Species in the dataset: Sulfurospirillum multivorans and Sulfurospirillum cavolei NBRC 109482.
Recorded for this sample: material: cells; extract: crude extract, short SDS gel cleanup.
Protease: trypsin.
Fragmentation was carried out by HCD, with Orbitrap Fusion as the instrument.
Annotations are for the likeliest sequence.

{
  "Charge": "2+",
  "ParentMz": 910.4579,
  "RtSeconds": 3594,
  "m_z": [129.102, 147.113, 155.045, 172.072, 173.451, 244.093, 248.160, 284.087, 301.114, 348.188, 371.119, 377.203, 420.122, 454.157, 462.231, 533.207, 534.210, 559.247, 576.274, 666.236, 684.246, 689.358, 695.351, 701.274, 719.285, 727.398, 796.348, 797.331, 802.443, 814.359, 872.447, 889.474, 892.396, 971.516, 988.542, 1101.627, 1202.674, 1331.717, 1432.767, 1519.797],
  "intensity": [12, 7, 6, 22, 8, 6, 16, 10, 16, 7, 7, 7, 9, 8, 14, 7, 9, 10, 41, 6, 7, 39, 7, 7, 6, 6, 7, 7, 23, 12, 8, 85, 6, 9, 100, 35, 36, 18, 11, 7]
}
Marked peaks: y1-H2O at 129.102, y1 at 147.113, b2-NH3 at 155.045, b2 at 172.072, NE internal at 244.093, b3-NH3 at 284.087, b3 at 301.114, y3 at 348.188, b4-NH3 at 371.119, y4 at 462.231, y5-NH3 at 559.247, y5 at 576.274, y6 at 689.358, b7-H2O at 701.274, b7 at 719.285, y7 at 802.443, b8-H2O at 814.359, y8-NH3 at 872.447, y8 at 889.474, y9-NH3 at 971.516, y9 at 988.542, y10 at 1101.627, y11 at 1202.674, y12 at 1331.717, y13 at 1432.767, y14 at 1519.797
Peptide candidates:
* GNESTETIVSLLNNNSK, probability 0.99
PTMs: none; Chemical formula: C74H126N22O31; Calculated monoisotopic mass: 1818.8959 Da; Backbone bonds with an ion: 14 of 16; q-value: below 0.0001; Organism: Sulfurospirillum multivorans; Observed mass: 1818.901 Da; Order not shown by the fragments: G1-N2, N15-S16